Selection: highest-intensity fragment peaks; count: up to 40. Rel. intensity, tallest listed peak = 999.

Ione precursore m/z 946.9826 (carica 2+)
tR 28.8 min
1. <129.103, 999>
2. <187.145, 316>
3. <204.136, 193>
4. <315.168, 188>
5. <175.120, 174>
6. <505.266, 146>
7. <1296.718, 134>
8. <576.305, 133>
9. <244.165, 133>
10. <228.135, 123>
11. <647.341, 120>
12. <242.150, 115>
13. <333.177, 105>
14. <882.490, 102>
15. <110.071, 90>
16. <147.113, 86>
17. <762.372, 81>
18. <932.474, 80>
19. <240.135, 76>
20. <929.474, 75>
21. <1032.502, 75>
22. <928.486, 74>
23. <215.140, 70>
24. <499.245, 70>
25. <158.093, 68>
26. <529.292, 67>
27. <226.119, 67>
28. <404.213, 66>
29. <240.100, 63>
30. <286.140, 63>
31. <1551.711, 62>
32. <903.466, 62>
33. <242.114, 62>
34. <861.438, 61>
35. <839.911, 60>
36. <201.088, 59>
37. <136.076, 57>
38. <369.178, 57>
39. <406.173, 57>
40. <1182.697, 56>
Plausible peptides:
* TLKGETTTEAVDAATAE[+57.0215]K - 75%
Measured neutral mass: 1891.951 Da
Interpreted peaks: 129.103 = y1-H2O, 147.113 = y1, 187.145 = a2, 215.140 = b2, 286.140 = internal-AVD, 315.168 = y2-H2O, 333.177 = y2, 404.213 = y3, 505.266 = y4, 529.292 = b5, 576.305 = y5, 647.341 = y6, 762.372 = y7, 839.911 = y16^2, 861.438 = y8, 932.474 = y9, 1032.502 = b10

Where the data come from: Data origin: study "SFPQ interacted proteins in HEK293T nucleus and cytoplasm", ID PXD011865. Source species: Homo sapiens. The study examines how the splicing factor SFPQ supports EMCV replication, including its relocation to the cytoplasm and interaction with ribosomal proteins. Endogenous SFPQ was immunoprecipitated from nuclear and cytoplasmic fractions of HEK293T cells, and interacting proteins were identified by mass spectrometry. Recorded for this sample: strain: HEK293T; material: cytoplasmic fraction; extract: anti-SFPQ immunoprecipitation. Peptides were generated by digestion with trypsin. Instrument: LTQ Orbitrap Elite (fragmentation by HCD).